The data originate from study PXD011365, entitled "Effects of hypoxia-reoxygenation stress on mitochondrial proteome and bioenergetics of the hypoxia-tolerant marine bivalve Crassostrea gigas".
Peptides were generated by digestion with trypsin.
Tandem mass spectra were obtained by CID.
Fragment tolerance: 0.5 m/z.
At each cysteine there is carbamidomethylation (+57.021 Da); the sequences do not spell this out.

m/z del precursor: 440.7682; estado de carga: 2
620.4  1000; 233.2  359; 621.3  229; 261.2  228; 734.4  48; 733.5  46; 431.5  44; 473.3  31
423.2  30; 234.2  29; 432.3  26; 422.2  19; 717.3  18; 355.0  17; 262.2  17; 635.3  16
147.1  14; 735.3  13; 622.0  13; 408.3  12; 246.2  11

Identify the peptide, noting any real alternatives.
1. FLFNIVK (confidence 0.99)

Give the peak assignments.
y1 (147.1) | a2 (233.2) | b2 (261.2) | y4 (473.3) | y5 (620.4) | y5 iso1 (621.3) | b5 (635.3) | y6 (733.5) | b6 (734.4) | b6 iso1 (735.3)